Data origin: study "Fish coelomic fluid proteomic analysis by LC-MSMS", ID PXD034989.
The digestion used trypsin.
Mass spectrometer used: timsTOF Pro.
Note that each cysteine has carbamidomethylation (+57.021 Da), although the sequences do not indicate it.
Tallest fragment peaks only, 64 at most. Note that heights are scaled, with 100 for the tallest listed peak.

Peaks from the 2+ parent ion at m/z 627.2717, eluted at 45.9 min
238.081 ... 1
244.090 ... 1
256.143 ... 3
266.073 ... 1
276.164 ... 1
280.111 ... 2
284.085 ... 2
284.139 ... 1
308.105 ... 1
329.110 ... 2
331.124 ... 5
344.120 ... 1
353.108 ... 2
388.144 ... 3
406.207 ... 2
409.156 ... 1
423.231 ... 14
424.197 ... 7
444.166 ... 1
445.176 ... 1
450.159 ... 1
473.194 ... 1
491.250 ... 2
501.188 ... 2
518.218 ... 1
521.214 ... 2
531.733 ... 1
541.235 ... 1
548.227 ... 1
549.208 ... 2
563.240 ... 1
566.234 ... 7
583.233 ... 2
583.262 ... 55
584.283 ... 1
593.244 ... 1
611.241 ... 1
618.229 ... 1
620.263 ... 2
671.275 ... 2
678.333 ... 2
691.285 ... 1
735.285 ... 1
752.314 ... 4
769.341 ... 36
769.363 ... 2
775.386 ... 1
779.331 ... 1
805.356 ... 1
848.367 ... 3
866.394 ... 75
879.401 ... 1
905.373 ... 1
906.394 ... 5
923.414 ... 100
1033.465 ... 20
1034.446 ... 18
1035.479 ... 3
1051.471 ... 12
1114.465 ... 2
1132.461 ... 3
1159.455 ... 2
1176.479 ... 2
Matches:
  SDQGPWCFTR 99%
PTMs: only the fixed ones
Elemental formula: C54H76N16O17S
Bonds covered: 7 of 9
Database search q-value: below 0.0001
Order not shown by the fragments: S1-D2, T9-R10
Explained peaks:
internal DQ 244.090
internal PW-CO 256.143
y2 276.164
internal CF-CO 280.111
internal PW 284.139
internal CF 308.105
b3 331.124
b4 388.144
y3-NH3 406.207
y3 423.231
internal PWC 444.166
internal GPWC 501.188
y4-NH3 566.234
y4 583.262
b6 671.275
y5-NH3 752.314
y5 769.341
y6 866.394
y7-NH3 906.394
y7 923.414
y8-H2O 1033.465
y8-NH3 1034.446
y8 1051.471